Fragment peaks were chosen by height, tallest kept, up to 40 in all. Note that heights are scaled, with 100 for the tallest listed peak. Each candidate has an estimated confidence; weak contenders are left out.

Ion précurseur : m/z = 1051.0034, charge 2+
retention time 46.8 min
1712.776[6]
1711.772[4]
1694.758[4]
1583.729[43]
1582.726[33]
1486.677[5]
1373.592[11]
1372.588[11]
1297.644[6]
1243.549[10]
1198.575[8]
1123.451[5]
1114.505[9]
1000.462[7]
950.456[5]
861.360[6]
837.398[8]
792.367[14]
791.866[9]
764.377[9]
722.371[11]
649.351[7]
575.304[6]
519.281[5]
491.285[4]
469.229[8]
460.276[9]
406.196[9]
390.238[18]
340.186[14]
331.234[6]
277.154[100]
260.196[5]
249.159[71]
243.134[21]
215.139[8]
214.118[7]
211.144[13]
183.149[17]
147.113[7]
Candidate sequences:
* IYIEPLEENYDFDEALK (0.99)
Theoretical neutral mass: 2099.9939 Da
Error: -0.8 ppm
Intensity explained: 89%
Protein: Probable tRNA sulfurtransferase (thiI, A3DEB6)
Neutral mass: 2099.992 Da
Residues whose order the peaks leave open: I1-Y2, P5-L6
Fragment matches: 277.154 [b2] | 249.159 [a2] | 1583.729 [y13 iso1] | 1582.726 [y13] | 243.134 [int(IE)] | 390.238 [b3] | 183.149 [int(PL-CO)] | 340.186 [int(IEP)] | 792.367 [y13++ iso1] | 211.144 [int(PL)] | 1373.592 [y11 iso1] | 1372.588 [y11] | 722.371 [y6] | 1243.549 [y10] | 1114.505 [y9] | 406.196 [int(YIE)] | 460.276 [y4] | 791.866 [y13++] | 215.139 [int(IE-CO)] | 469.229 [int(EPLE)] | 837.398 [y7] | 147.113 [y1] | 1000.462 [y8] | 1712.776 [y14 iso1] | 575.304 [y5] | 331.234 [y3] | 519.281 [b4] | 260.196 [y2] | 491.285 [a4] | 1711.772 [y14]

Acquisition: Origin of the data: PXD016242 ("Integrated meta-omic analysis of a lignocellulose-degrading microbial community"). Experimental condition: organism: SEM1b microbial consortium (Ruminiclostridium thermocellum, Coprothermobacter proteolyticus, Methanothermobacter thermautotrophicus and others); material: cells from culture; medium: spruce cellulose medium; time: 13 h. The proteins were cleaved with trypsin. Run on Q Exactive, fragmented with HCD.